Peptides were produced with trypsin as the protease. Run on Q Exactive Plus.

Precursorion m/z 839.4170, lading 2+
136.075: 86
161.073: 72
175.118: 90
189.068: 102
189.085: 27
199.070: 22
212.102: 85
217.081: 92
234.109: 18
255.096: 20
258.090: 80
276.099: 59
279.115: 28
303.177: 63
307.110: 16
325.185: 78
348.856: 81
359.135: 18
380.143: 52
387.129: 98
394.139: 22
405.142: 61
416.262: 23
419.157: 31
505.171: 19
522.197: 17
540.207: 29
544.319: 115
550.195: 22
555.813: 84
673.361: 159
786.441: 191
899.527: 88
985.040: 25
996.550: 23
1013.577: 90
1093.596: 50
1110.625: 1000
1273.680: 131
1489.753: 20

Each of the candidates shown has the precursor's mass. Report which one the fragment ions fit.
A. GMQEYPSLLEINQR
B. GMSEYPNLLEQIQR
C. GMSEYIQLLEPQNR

Option B.

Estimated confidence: very high
Fragment ions: 136.075 [immonium Y], 161.073 [a2], 175.118 [y1], 189.068 [b2], 189.085 [int. SE-CO], 199.070 [int. SE-H2O], 212.102 [int. PN], 217.081 [int. SE], 258.090 [b3-H2O], 276.099 [b3], 303.177 [y2], 325.185 [int. PNL], 380.143 [int. SEY], 387.129 [b4-H2O], 405.142 [b4], 416.262 [y3], 544.319 [y4], 550.195 [b5-H2O], 555.813 [y9^2+], 673.361 [y5], 786.441 [y6], 899.527 [y7], 996.550 [y8-NH3], 1013.577 [y8], 1093.596 [y9-NH3], 1110.625 [y9], 1273.680 [y10], 1489.753 [y12]